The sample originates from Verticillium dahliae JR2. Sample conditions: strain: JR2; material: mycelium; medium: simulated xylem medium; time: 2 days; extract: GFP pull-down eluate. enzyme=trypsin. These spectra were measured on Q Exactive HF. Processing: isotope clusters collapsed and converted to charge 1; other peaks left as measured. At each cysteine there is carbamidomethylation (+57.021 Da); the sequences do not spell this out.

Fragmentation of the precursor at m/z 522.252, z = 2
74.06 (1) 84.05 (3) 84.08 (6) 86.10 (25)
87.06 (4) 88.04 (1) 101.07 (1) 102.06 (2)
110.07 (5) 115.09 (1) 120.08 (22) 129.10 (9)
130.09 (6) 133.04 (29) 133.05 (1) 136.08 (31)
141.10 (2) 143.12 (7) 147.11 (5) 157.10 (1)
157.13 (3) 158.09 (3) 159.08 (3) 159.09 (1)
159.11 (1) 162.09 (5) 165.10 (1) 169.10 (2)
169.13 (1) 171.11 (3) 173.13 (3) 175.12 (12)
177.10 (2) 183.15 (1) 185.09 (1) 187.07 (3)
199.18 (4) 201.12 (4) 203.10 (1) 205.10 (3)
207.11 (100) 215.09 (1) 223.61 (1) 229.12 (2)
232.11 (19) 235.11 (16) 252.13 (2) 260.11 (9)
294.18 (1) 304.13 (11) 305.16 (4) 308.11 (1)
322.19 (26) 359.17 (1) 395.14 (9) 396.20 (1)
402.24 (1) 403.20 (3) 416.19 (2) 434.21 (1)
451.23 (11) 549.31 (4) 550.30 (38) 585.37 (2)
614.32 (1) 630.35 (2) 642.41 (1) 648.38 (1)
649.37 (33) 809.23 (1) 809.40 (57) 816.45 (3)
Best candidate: SFCVVEFR
Reliability: confident
Modifications: only the fixed ones; Calculated mass: 1042.4906 Da; Bonds covered: 6 of 7; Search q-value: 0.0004; Neutral mass: 1042.489 Da
Annotation: a2 = 207.11, y6 = 809.40, y4 = 550.30, y5 = 649.37, Imm-C(cam) = 133.04, y2 = 322.19, Imm-F = 120.08, internal CV-CO = 232.11, b2 = 235.11, y1 = 175.12, y3 = 451.23, b3 = 395.14, internal CV = 260.11, y2-NH3 = 305.16, internal VE-CO = 201.12, y1-NH3 = 158.09, Imm-E-H2O = 84.05, internal VE = 229.12, Imm-E = 102.06, internal FC = 308.11, y3-NH3 = 434.21, internal CVV = 359.17, y6-H2O(2+) = 396.20